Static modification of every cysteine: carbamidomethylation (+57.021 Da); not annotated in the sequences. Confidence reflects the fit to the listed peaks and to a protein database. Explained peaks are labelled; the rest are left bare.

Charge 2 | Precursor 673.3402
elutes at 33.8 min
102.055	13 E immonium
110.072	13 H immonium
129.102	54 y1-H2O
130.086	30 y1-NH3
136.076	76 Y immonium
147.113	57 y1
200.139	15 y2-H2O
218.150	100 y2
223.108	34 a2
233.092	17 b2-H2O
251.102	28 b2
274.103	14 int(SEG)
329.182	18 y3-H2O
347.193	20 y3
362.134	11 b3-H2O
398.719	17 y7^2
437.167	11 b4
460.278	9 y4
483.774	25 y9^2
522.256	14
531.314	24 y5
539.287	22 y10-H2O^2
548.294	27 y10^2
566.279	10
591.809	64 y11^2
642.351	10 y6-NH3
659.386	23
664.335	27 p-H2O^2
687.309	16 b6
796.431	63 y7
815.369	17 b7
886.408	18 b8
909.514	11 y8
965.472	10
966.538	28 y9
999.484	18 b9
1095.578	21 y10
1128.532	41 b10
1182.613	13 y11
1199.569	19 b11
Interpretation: YSEGLHQALEAK (very strong)
Modifications: none; Chemical formula: C59H92N16O20; Theoretical neutral mass: 1344.6674 Da; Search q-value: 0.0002; Order not fixed by the main ion series: none

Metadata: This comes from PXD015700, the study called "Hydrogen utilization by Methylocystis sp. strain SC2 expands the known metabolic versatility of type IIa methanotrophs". Taxonomy: Methylocystis hydrogenophila. Cell pellets lysed by sonication in 2% sodium deoxycholate with TCEP at 95 °C, alkylated with iodoacetamide, digested with LysC and trypsin, SDC removed with TFA, C18 desalted; label-free LC-MS/MS on Q Exactive. The protein sample was treated with trypsin for digestion. Instrument | Q Exactive.